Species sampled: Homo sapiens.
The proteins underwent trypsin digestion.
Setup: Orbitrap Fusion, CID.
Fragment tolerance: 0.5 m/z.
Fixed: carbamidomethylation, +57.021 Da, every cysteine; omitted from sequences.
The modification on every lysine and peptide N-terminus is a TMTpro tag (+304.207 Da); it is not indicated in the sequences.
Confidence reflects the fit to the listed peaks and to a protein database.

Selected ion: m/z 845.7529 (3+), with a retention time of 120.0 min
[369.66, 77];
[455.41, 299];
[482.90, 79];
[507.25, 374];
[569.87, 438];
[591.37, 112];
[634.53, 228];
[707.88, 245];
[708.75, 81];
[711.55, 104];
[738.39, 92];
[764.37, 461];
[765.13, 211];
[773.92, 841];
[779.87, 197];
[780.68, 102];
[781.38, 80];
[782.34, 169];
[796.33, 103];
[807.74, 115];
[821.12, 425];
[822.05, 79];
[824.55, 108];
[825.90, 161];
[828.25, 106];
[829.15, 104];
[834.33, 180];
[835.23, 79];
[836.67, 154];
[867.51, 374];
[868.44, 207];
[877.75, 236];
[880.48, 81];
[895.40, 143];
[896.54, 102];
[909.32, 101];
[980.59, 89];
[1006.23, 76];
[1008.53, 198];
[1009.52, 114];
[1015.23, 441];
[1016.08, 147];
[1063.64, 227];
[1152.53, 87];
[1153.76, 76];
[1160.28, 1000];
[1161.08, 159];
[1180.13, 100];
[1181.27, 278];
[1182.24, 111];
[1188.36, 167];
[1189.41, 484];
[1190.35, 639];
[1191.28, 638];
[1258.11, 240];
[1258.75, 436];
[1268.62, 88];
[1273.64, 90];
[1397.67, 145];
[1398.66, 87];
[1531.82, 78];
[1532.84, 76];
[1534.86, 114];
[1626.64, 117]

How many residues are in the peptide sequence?
The peptide has 16 residues.

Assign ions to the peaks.
507.25 (y4), 782.34 (y6 +CD), 895.40 (y7 +L), 1008.53 (y8 +L), 1268.62 (y10 +FL), 1397.67 (y11 +E), 1626.64 (y13 +ND), 369.66 (b1^2 +K), 455.41 (b3^2 +GD), 569.87 (b5^2 +ND), 634.53 (b6^2 +E), 707.88 (b7^2 +F), 764.37 (b8^2 +L), 821.12 (b9^2 +L), 877.75 (b10^2 +L), 1015.23 (b12^2 +CD), 1181.27 (b15^2 +GCD), 1006.23 (b12-H2O^2), 896.54 (y7+i), 1009.52 (y8+i), 1398.66 (y11+i)

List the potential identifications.
KGDNDEFLLLCDGCDR
P(correct): 99%
Next best: none close